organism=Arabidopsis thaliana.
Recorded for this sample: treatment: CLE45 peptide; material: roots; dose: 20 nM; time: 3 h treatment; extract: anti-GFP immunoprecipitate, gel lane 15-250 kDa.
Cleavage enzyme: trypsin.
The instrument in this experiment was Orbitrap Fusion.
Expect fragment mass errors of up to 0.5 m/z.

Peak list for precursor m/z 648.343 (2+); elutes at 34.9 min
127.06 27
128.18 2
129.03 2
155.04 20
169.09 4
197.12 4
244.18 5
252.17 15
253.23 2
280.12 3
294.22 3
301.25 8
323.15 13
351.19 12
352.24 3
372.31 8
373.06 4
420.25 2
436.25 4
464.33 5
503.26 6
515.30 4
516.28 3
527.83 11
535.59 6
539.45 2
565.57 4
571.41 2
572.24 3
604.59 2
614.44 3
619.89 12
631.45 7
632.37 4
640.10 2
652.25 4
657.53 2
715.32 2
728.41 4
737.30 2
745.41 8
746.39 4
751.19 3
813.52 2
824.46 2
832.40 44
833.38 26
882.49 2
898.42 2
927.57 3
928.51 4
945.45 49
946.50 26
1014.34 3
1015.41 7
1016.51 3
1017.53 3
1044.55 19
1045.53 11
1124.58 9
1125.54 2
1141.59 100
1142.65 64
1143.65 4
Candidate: GPPVISNQMAGPK (prob. 99%)
Elemental formula: C56H94N16O17S; Calculated mass: 1294.6704 Da; Cleavages seen: 11 of 12; Stretches of unproven order: P12-K13
Marked peaks:
127.06 a2
129.03 y1-H2O
155.04 b2
244.18 y2
252.17 b3
301.25 y3
323.15 a4
351.19 b4
352.24 b4 isotope
372.31 y4
436.25 a5
464.33 b5
503.26 y5
571.41 y11++
619.89 y12++
631.45 y6
728.41 y7-NH3
745.41 y7
746.39 y7 isotope
832.40 y8
833.38 y8 isotope
927.57 y9-H2O
928.51 y9-NH3
945.45 y9
946.50 y9 isotope
1044.55 y10
1045.53 y10 isotope
1124.58 y11-NH3
1125.54 y11-NH3 isotope
1141.59 y11
1142.65 y11 isotope